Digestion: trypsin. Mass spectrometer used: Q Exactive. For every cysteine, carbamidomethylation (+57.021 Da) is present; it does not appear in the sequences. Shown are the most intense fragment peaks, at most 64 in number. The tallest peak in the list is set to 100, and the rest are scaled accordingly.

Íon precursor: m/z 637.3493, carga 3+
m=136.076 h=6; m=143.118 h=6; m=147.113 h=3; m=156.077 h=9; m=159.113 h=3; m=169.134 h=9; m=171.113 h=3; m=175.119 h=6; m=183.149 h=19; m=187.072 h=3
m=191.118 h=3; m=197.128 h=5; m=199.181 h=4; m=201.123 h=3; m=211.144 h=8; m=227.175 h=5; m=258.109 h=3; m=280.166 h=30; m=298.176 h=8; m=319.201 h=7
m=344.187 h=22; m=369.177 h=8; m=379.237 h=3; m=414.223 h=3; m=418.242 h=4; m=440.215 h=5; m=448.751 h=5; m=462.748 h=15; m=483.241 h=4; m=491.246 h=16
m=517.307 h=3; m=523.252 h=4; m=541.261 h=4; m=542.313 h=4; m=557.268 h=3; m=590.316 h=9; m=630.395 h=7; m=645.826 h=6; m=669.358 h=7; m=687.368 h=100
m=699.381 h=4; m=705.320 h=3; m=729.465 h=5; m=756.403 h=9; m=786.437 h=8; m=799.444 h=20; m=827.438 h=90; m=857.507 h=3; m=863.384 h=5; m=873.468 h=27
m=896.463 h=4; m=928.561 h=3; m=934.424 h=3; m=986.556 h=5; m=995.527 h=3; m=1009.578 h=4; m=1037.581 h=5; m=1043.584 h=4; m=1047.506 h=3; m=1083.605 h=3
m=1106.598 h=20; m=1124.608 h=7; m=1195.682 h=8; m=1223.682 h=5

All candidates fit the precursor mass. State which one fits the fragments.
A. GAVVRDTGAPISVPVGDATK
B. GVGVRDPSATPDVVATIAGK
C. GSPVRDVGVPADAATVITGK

Option A: GAVVRDTGAPISVPVGDATK.

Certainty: secure, 99%
Peaks accounted for: 687.37 is y7, 827.44 is b9, 280.17 is int(PIS-H2O), 873.47 is y9, 344.19 is y7^2+, 799.44 is a9, 1106.60 is b12-H2O, 183.15 is int(PI-CO), 491.25 is y5, 462.75 is b10^2+, 169.13 is int(VP-CO), 756.40 is b8, 590.32 is y6, 786.44 is y8, 298.18 is int(PIS), 211.14 is int(PI), 1195.68 is a13, 369.18 is int(PVGD), 319.20 is y3, 1124.61 is b12, 669.36 is y7-H2O, 143.12 is int(AV-CO), 1223.68 is b13, 440.22 is int(PVGDA), 986.56 is y10, 1037.58 is b11, 197.13 is int(VP), 541.26 is int(PVGDAT), 542.31 is y11^2+, 699.38 is b7, 1009.58 is a11, 187.07 is int(DA), 414.22 is b9^2+, 1083.61 is y11, 201.12 is int(IS), 147.11 is y1, 171.11 is int(AV)